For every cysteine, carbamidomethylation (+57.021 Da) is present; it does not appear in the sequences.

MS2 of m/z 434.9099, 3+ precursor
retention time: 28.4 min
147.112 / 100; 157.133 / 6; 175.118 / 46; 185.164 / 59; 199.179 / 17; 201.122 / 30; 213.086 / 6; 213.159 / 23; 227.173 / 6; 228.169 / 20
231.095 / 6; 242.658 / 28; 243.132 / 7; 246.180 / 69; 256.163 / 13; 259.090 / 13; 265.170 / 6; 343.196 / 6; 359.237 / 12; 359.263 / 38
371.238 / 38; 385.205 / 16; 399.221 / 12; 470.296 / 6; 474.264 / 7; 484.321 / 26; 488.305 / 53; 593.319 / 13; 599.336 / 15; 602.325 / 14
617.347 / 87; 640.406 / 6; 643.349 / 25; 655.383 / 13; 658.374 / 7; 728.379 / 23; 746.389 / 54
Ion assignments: y1 at 147.11, int(LV-CO) at 185.16, int(TE-H2O) at 213.09, int(LV) at 213.16, b2 at 228.17, int(TE) at 231.10, int(EL) at 243.13, y2 at 246.18, int(EE) at 259.09, b3 at 343.20, y3 at 359.26, y4-H2O at 470.30, y4 at 488.31, y10-H2O^2+ at 593.32, y5-H2O at 599.34, y10^2+ at 602.33, y5 at 617.35, y6-H2O at 728.38, y6 at 746.39
Best candidate: VKDLTEEELVK
Confidence in the match: 0.99
Modified residues: none
Molecular formula: C57H99N13O21
Monoisotopic mass: 1301.7078 Da
Precursor mass error: +0.0 ppm
Cleavages seen: 9 of 10
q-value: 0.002
Stretches of unproven order: L4-T5

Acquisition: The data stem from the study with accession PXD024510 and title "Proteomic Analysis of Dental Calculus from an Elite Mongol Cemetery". Experimental condition: organism: Homo sapiens; material: dental calculus (archaeological); extract: SP3 protein extraction, trypsin digest. Cleavage enzyme: trypsin. Instrument for these spectra: Q Exactive.